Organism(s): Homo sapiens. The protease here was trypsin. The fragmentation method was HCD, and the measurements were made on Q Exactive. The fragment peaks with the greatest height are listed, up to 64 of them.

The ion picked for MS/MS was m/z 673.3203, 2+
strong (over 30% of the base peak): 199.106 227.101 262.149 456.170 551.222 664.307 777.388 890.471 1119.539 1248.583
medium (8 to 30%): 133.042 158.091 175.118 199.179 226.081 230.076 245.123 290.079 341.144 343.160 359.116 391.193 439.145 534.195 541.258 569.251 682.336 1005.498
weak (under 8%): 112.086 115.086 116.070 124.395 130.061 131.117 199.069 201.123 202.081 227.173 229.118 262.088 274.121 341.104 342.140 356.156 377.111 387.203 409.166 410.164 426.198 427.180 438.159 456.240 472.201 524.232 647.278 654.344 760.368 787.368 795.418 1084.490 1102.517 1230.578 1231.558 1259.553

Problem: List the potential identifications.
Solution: PENDILLC[Carbamidomethyl]ESR - very high, 99%

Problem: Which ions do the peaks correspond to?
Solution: 199.106 -> a2, 777.388 -> y6, 227.101 -> b2, 664.307 -> y5, 456.170 -> b4, 1119.539 -> y9, 262.149 -> y2, 890.471 -> y7, 551.222 -> y4, 1248.583 -> y10, 175.118 -> y1, 569.251 -> b5, 1005.498 -> y8, 341.144 -> b3, 230.076 -> internal ND, 343.160 -> internal NDI, 541.258 -> a5, 158.091 -> y1-NH3, 133.042 -> C(cam) immonium, 359.116 -> internal END, 682.336 -> b6, 290.079 -> internal C[Carbamidomethyl]E, 391.193 -> y3, 534.195 -> y4-NH3, 439.145 -> b4-NH3, 245.123 -> y2-NH3, 199.179 -> internal IL-CO, 227.173 -> internal IL, 341.104 -> internal END-H2O, 795.418 -> b7, 438.159 -> b4-H2O, 1231.558 -> y10-NH3, 274.121 -> internal LC[Carbamidomethyl], 112.086 -> R-NH3 immonium, 1102.517 -> y9-NH3, 201.123 -> internal DI-CO, 377.111 -> internal C[Carbamidomethyl]ES, 647.278 -> y5-NH3, 229.118 -> internal DI, 1230.578 -> y10-H2O, 456.240 -> internal NDIL, 654.344 -> a6, 472.201 -> internal ENDI, 202.081 -> internal ND-CO, 1084.490 -> b9, 387.203 -> internal LLC[Carbamidomethyl], 760.368 -> y6-NH3